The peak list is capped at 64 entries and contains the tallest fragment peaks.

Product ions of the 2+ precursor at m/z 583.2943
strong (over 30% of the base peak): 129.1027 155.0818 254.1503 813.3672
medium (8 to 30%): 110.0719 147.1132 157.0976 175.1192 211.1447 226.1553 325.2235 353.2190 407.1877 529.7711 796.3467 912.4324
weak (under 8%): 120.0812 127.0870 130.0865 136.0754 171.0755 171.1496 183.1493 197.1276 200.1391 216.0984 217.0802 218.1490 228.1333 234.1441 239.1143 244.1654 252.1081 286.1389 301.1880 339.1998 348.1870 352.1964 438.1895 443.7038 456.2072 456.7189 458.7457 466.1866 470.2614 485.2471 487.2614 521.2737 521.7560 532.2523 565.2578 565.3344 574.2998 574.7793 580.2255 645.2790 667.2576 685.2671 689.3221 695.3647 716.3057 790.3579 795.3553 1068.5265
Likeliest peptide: PGVVPAC[Carbamidomethyl]HNSK (99%)
Molecular formula: C49H80N16O15S; Monoisotopic mass: 1164.5710 Da; Explained intensity: 74%; Protein: Fatty acid synthase (FASN, P49327); Position in protein: 636-646; Species: Homo sapiens; Order taken from the database: P5-A6
Fragment annotation:
147.1132 → y1
234.1441 → y2
348.1870 → y3
485.2471 → y4
645.2790 → y5
813.3672 → y7
407.1877 → y7²⁺
912.4324 → y8
456.7189 → y8²⁺
1068.5265 → y10
155.0818 → b2
254.1503 → b3
353.2190 → b4
129.1027 → y1-H2O
130.0865 → y1-NH3
795.3553 → y7-H2O
796.3467 → y7-NH3
127.0870 → a2
226.1553 → a3
325.2235 → a4
574.7793 → prec-NH3²⁺
157.0976 → internal-GV
197.1276 → internal-VP
252.1081 → internal-HN
466.1866 → internal-PAC[Carbamidomethyl]H
667.2576 → internal-PAC[Carbamidomethyl]HNS
110.0719 → immonium H

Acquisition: Biological source: Homo sapiens. Conditions of this sample: material: cell line; strain: TOV112D. Spectra were acquired by HCD fragmentation.